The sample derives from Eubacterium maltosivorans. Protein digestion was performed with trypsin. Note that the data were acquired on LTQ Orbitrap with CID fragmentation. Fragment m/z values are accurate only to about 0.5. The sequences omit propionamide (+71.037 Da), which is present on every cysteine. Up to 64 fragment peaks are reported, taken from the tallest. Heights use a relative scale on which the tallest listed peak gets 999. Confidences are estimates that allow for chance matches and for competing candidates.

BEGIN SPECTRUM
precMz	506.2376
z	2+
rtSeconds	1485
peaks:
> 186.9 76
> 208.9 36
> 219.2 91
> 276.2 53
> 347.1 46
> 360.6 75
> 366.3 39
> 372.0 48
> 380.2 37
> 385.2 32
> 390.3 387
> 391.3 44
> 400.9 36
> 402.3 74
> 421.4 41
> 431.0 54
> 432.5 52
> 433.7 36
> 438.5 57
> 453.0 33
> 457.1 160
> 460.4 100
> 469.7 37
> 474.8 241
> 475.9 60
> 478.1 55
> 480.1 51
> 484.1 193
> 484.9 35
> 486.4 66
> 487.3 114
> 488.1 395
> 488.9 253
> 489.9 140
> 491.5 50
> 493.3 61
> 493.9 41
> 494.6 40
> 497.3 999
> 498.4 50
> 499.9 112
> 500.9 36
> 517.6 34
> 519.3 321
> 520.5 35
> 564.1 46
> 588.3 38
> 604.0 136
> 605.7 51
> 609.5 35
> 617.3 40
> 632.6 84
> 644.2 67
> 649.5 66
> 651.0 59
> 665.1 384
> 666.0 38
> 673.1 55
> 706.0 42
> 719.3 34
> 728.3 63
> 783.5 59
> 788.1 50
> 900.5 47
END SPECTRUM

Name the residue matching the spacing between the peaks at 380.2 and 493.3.
A gap of 113.1 fits leucine or isoleucine (L/I), residue mass 113.1.

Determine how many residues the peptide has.
Residues: 8.

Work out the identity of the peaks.
y2 276.2
y3 390.3
y4 519.3
y5 632.6
b3 380.2
b4 493.3
p-H2O^2+ 497.3
y3 isotope 391.3
y4 isotope 520.5

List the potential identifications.
- EYSLENTR, probability 0.95

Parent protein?
Elongation factor G (fusA, A0A4P9C8N5), residues 4 to 11.

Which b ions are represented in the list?
b3 and b4.

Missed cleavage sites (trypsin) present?
The peptide contains none.

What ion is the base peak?
m/z 497.3 is due to p-H2O^2+, that is, the whole peptide after loss of water.